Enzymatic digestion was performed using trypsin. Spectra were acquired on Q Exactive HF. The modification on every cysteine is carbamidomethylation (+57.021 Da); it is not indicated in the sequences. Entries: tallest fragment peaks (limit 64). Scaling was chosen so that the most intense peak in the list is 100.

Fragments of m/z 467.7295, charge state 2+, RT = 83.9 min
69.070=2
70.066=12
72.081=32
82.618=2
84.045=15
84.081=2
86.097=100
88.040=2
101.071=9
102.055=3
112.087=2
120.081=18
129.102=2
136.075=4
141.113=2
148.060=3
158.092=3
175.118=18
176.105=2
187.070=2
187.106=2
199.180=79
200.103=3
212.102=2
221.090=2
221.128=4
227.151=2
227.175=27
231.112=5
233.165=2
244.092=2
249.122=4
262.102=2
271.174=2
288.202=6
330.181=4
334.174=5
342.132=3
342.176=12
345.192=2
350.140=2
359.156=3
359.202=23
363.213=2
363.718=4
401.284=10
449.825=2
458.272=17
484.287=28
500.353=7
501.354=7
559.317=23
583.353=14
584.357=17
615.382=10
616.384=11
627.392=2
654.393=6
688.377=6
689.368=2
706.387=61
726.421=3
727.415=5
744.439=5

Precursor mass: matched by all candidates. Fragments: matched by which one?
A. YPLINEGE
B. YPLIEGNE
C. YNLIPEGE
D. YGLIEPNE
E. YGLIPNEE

YGLIEPNE, listed as D.

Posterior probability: 0.98
What each peak is: 70.07 = Imm-P; 84.05 = Imm-E-H2O; 86.10 = Imm-L/I; 102.06 = Imm-E; 136.08 = Imm-Y; 148.06 = y1; 221.09 = b2; 244.09 = y2-H2O; 262.10 = y2; 334.17 = b3; 342.13 = y3-NH3; 359.16 = y3
Probable co-eluting peptide: LIFTVPSR/2 at m/z 466.78, with 175.12 = y1; 227.18 = b2; 359.20 = y3; 458.27 = y4; 559.32 = y5; 706.39 = y6